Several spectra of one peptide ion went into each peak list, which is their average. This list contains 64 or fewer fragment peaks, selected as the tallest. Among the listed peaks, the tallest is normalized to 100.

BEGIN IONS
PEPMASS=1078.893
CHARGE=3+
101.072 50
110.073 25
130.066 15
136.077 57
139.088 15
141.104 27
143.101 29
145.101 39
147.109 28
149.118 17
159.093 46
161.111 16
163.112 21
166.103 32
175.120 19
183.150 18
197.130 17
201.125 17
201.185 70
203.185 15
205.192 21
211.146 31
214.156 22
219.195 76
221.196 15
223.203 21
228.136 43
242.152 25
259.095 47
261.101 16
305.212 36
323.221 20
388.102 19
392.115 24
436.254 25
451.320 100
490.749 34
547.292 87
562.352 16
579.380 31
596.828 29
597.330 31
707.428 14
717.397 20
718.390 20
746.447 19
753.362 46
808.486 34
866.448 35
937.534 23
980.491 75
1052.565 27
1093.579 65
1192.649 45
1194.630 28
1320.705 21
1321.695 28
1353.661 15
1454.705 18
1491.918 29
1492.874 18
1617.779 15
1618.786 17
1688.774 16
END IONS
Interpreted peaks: 451.320 (y1); 980.491 (b6); 1093.579 (b7); 136.077 (immonium Y); 101.072 (immonium Q); 753.362 (b4); 159.093 (immonium W); 1192.649 (b8); 305.212 (whole tag); 866.448 (b5); 808.486 (y4); 579.380 (y2); 1321.695 (b9 13C); 1052.565 (y6); 436.254 (b1); 937.534 (y5); 1320.705 (b9); 1454.705 (y9); 1618.786 (y10 13C); 562.352 (y2-NH3); 1353.661 (y8); 1617.779 (y10); 707.428 (y3)
Ranked matches:
1. [iTRAQ8plex]-MGMELNLVQLIAYTDWN[Deamidated]ETQQK[iTRAQ8plex], probability 99%
Source protein: Glycerophosphodiester phosphodiesterase, periplasmic (glpQ, P09394)

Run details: Species sampled: Escherichia coli. Ions fragmented via HCD.